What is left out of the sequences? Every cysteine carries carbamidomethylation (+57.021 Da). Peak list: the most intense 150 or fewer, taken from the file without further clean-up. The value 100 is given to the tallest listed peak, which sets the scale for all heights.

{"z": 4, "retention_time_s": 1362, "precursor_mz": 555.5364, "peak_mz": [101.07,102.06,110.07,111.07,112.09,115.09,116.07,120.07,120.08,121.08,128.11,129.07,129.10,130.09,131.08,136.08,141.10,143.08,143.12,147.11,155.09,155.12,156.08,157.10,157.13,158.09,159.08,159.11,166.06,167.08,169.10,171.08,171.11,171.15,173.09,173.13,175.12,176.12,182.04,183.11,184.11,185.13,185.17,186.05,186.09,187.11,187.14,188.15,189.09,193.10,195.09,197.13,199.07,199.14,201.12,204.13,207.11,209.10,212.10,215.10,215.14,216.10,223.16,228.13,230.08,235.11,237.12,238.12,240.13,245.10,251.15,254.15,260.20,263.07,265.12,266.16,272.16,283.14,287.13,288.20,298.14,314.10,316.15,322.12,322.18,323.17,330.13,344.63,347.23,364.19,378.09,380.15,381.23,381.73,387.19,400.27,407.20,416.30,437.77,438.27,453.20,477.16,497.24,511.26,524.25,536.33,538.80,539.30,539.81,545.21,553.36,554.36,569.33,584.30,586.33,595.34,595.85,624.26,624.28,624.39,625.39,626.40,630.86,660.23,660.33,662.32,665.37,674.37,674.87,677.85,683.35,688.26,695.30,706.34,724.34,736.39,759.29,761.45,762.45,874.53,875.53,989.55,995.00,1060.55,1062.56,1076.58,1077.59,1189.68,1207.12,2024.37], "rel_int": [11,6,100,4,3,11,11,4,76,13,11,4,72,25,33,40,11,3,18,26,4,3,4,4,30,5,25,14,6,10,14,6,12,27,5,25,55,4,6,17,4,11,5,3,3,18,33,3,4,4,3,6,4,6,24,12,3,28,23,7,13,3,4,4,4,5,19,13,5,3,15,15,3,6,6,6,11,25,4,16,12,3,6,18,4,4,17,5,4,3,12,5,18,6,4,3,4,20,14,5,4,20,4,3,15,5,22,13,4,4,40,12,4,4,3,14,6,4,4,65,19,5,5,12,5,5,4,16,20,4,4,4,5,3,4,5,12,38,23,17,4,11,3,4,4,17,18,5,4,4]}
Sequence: VDDM(ox)PNALSALSDLHAHKLR
ID confidence: confident
Competing matches: none
Mods: oxidation on M4
Elemental formula: C94H155N29O31S
Precursor mass error: +0.0 ppm
Explained intensity: 44%
Bonds covered: 17 of 19
From protein: Hemoglobin subunit alpha (HBA1, P69905)
Measured neutral mass: 2218.116 Da
Stretches of unproven order: V1-D2, P5-N6
Explained peaks:
Imm-H 110.07
Imm-H M+1 111.07
Imm-R-NH3 112.09
y1-NH3 158.09
y1 175.12
y1 M+1 176.12
a2 187.11
b2 215.10
ALS-H2O internal 254.15
ALS internal 272.16
PNA internal 283.14
y2 288.20
LSD-H2O internal 298.14
LSD internal 316.15
LHA internal 322.18
b3 330.13
DDM(ox) internal 378.09
y6++ 381.23
y6++ M+1 381.73
y3 416.30
y7++ 437.77
y7++ M+1 438.27
SDLH internal 453.20
b4 477.16
y4-NH3 536.33
y9++ 538.80
y9++ M+1 539.30
y9++ M+2 539.81
y4 553.36
y4 M+1 554.36
y10-H2O++ 586.33
y10++ 595.34
y10++ M+1 595.85
b6-CH4SO 624.26
y5 624.39
y5 M+1 625.39
y5 M+2 626.40
y11++ 630.86
y12-H2O++ 665.37
y12++ 674.37
y12++ M+1 674.87
b6 688.26
b7-CH4SO 695.30
b7 759.29
y6 761.45
y6 M+1 762.45
y7 874.53
y7 M+1 875.53
y8 989.55
y9 1076.58
y9 M+1 1077.59
y10 1189.68

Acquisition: This sample is of Homo sapiens origin. Sample conditions: material: tumor-near breast tissue section; clinical group: breast adenocarcinoma; method: label-free LC-MS/MS, Q Exactive. Fragmented by HCD.